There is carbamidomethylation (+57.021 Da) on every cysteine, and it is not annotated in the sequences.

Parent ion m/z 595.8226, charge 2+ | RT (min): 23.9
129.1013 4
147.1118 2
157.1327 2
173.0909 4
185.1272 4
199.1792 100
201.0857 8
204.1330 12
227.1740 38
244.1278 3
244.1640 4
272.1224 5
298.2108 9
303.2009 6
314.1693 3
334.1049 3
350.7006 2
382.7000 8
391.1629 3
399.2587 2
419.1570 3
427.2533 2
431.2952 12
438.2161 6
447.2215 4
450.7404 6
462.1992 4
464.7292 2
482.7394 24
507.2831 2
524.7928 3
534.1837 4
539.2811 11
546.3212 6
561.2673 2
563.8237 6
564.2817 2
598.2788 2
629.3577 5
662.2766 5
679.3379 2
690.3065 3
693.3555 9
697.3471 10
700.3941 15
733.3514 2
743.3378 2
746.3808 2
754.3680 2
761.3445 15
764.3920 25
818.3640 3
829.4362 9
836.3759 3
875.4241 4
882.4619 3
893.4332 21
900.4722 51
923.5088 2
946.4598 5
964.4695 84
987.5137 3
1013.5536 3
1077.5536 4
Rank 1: LIAEAM[Oxidation]DKVGK
P(correct): 99%
Chemical formula: C51H91N13O17S; Theoretical neutral mass: 1189.6377 Da; Error: -5.9 ppm; Share of listed intensity explained: 89%; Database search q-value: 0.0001; Order taken from the database: none
Assigned peaks:
129.1013 4 y1-18
147.1118 2 y1
157.1327 2 internal IA-28
173.0909 4 internal AE-28
185.1272 4 internal IA
199.1792 100 a2
201.0857 8 internal AE
204.1330 12 y2
227.1740 38 b2
244.1278 3 internal DK
244.1640 4 none
272.1224 5 internal AEA
298.2108 9 b3
303.2009 6 y3
314.1693 3 internal IAE
334.1049 3 internal AM[Oxidation]D
350.7006 2 y7-64^2
382.7000 8 y7^2
391.1629 3 internal M[Oxidation]DK
399.2587 2 a4
419.1570 3 internal AEAM[Oxidation]
427.2533 2 b4
431.2952 12 y4
438.2161 6 y8-18^2
447.2215 4 y8^2
450.7404 6 y9-64^2
462.1992 4 internal AM[Oxidation]DK
464.7292 2 none
482.7394 24 y9^2
507.2831 2 y10-64^2
524.7928 3 none
534.1837 4 none
539.2811 11 y10^2
546.3212 6 y5
561.2673 2 none
563.8237 6 p-64^2
564.2817 2 none
598.2788 2 none
629.3577 5 y6-64
662.2766 5 none
679.3379 2 none
690.3065 3 none
693.3555 9 y6
697.3471 10 none
700.3941 15 y7-64
733.3514 2 none
743.3378 2 none
746.3808 2 y7-18
754.3680 2 none
761.3445 15 none
764.3920 25 y7
818.3640 3 none
829.4362 9 y8-64
836.3759 3 none
875.4241 4 y8-18
882.4619 3 none
893.4332 21 y8
900.4722 51 y9-64
923.5088 2 b9-64
946.4598 5 y9-18
964.4695 84 y9
987.5137 3 b9
1013.5536 3 y10-64
1077.5536 4 y10

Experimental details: Digested with trypsin. Fragmentation by HCD; spectra measured on Orbitrap Fusion Lumos.